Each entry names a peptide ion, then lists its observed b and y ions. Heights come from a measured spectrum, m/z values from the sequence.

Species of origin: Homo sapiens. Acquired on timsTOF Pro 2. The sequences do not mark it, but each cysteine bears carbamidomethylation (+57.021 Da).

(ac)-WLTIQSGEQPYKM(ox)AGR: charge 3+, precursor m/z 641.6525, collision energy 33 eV
342.181 (0.612) <b2> | 419.716 (1.000) <y7(2+)> | 684.322 (0.505) <y12(2+)> | 741.371 (0.350) <y6> | 771.404 (0.612) <b6> | 838.424 (0.223) <y7> |
957.468 (0.359) <b8> | 966.483 (0.359) <y8> | 1085.526 (0.194) <b9>

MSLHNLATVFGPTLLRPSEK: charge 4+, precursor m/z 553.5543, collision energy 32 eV
460.240 (0.543) <y4> | 469.223 (0.283) <b4> | 520.809 (1.000) <y9(2+)> | 549.319 (0.652) <y10(2+)> | 583.266 (0.467) <b5> | 616.341 (0.283) <y5> |
672.388 (0.435) <y12(2+)> | 696.350 (0.446) <b6> | 729.425 (0.120) <y6> | 758.430 (0.120) <y14(2+)> | 767.387 (0.239) <b7> | 842.509 (0.272) <y7> |
868.435 (0.250) <b8> | 943.557 (0.707) <y8> | 1040.610 (0.109) <y9> | 1097.631 (0.228) <y10>

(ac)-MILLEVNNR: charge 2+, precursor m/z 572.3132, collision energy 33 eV
287.142 (0.399) <b2> | 400.226 (0.476) <b3> | 403.205 (0.287) <y3> | 502.273 (0.329) <y4> | 513.311 (0.392) <b4> | 631.316 (1.000) <y5> |
642.353 (0.385) <b5> | 744.400 (0.706) <y6> | 857.484 (0.343) <y7> | 970.568 (0.371) <y8>

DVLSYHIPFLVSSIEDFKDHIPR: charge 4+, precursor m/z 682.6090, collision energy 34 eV
272.172 (0.407) <y2> | 319.174 (0.440) <y5(2+)> | 328.187 (0.680) <b3> | 383.222 (0.327) <y6(2+)> | 385.256 (0.513) <y3> | 415.219 (0.533) <b4> |
456.756 (0.513) <y7(2+)> | 514.270 (0.313) <y8(2+)> | 522.315 (0.660) <y4> | 578.791 (0.707) <y9(2+)> | 593.319 (0.313) <b10(2+)> | 635.333 (0.513) <y10(2+)> |
637.342 (0.660) <y5> | 678.849 (0.533) <y11(2+)> | 715.341 (0.273) <b6> | 722.365 (1.000) <y12(2+)> | 765.437 (0.253) <y6> | 771.899 (0.213) <y13(2+)> |
828.425 (0.527) <b7> | 828.441 (0.300) <y14(2+)> | 901.975 (0.293) <y15(2+)> | 908.462 (0.287) <b16(2+)> | 912.505 (0.460) <y7> | 950.502 (0.533) <y16(2+)> |
1007.044 (0.173) <y17(2+)> | 1027.532 (0.727) <y8> | 1072.546 (0.373) <b9> | 1075.573 (0.187) <y18(2+)> | 1156.575 (0.680) <y9> | 1157.105 (0.080) <y19(2+)> |
1185.630 (0.073) <b10> | 1269.659 (0.067) <y10> | 1284.699 (0.073) <b11> | 1356.691 (0.213) <y11> | 1371.731 (0.233) <b12> | 1443.723 (0.413) <y12> |
1542.791 (0.160) <y13>

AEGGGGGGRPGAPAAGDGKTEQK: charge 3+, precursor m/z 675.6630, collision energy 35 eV
431.717 (0.114) <y8(2+)> | 505.262 (1.000) <y4> | 546.763 (0.625) <b14(2+)> | 551.280 (0.227) <y11(2+)> | 690.378 (0.114) <y6> | 770.397 (0.477) <y16(2+)> |
798.908 (0.977) <y17(2+)> | 827.419 (0.375) <y18(2+)> | 862.427 (0.114) <y8> | 884.440 (0.852) <y20(2+)> | 912.951 (0.648) <y21(2+)> | 933.464 (0.114) <y9> |
1163.555 (0.466) <b15>

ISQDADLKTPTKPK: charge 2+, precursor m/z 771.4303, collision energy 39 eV
372.261 (0.155) <y3> | 444.209 (0.786) <b4> | 515.246 (1.000) <b5> | 570.361 (0.548) <y5> | 671.409 (0.274) <y6> | 799.504 (0.690) <y7> |
912.588 (0.250) <y8> | 1098.652 (0.548) <y10> | 1170.600 (0.155) <b11> | 1213.679 (0.440) <y11> | 1341.737 (0.119) <y12>

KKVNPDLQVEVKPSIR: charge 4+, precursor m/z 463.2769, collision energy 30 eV
236.648 (0.786) <y4(2+)> | 350.229 (0.196) <y6(2+)> | 375.235 (0.428) <y3> | 470.309 (0.428) <b4> | 472.288 (1.000) <y4> | 511.803 (0.589) <b9(2+)> |
567.361 (0.089) <b5> | 584.856 (0.661) <y10(2+)> | 600.383 (0.732) <y5> | 642.370 (0.509) <y11(2+)> | 682.388 (0.393) <b6> | 699.451 (0.098) <y6> |
795.472 (0.786) <b7> | 828.494 (0.794) <y7> | 923.531 (0.571) <b8> | 927.562 (0.696) <y8> | 1055.621 (0.393) <y9>